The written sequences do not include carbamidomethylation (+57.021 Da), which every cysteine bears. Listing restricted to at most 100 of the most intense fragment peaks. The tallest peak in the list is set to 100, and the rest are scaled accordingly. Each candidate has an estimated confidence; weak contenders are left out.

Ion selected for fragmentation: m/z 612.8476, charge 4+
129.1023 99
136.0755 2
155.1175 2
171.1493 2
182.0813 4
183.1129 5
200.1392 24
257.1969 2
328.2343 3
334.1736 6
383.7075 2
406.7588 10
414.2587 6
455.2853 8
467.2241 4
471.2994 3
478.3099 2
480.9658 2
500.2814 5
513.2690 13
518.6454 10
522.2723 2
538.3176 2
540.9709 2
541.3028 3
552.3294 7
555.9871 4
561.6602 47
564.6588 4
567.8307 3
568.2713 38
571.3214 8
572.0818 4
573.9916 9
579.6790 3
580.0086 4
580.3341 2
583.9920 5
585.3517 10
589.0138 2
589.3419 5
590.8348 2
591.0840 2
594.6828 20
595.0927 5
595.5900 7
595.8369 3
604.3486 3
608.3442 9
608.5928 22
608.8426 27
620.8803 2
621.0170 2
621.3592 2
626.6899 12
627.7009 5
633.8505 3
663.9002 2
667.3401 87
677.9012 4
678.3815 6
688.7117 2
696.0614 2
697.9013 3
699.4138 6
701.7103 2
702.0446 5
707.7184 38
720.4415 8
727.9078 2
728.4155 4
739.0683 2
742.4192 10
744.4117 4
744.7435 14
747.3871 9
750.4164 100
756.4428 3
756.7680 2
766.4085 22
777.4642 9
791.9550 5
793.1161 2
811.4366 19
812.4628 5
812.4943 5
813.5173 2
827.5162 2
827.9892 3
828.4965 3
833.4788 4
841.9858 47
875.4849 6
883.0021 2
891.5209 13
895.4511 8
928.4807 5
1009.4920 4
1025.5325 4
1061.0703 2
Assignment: AKKGGEKKKGRSAINEVVTREY (confidence 99%)
PTMs: none
Chemical formula: C105H182N34O33
Theoretical neutral mass: 2447.3609 Da
Precursor error: +0.2 ppm
Bond coverage: 16 of 21
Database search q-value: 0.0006
Protein: Large ribosomal subunit protein eL31 (RPL31, P62899)
Residues: 4-25
Species: Homo sapiens
Measured neutral mass: 2447.361 Da
Peptide ends: one end was not made by the enzyme
Residues the ladder does not order: G5-E6, G10-A13, R20-E21
Labelled peaks: 136.08 immonium Y | 182.08 y1+ | 183.11 b2-NH3+ | 200.14 b2+ | 257.20 internal-KK | 328.23 b3+ | 334.17 y5++ | 383.71 y6++ | 414.26 b8++ | 467.22 y3+ | 478.31 b9++ | 518.65 b15+++ | 561.66 b16+++ | 568.27 y4+ | 571.32 b6+ | 583.99 y15+++ | 594.68 b17+++ | 608.34 p-H2O++++ | 608.59 p-NH3++++ | 608.84 p-NH3++++ M+1 | 626.69 y16+++ | 627.70 b18+++ | 663.90 b13++ | 667.34 y5+ | 688.71 y18+++ | 699.41 b7+ | 707.72 y19+++ | 720.44 b14++ | 747.39 y13++ | 750.42 y20+++ | 756.44 b21+++ | 766.41 y6+ | 777.46 b15++ | 793.12 y21+++ | 811.44 y14++ | 827.52 b8+ | 833.48 b16-NH3++ | 841.99 b16++ | 875.48 y15++ | 883.00 b17-NH3++ | 891.52 b17++ | 895.45 y7+ | 1009.49 y8+ | 1061.07 y19++

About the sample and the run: Organism(s): Homo sapiens. The study asks whether arginines in the RG-rich regions of the human RNA-binding protein PRRC2B are methylated. HA-tagged PRRC2B was immunoprecipitated from transfected HEK 293T cells, digested with chymotrypsin and analysed by LC-MS/MS to map methylated arginines. The sample: strain: HEK 293T; extract: chymotrypsin digest. Digestion enzyme: chymotrypsin. Tandem mass spectra were obtained on Q Exactive by means of HCD fragmentation.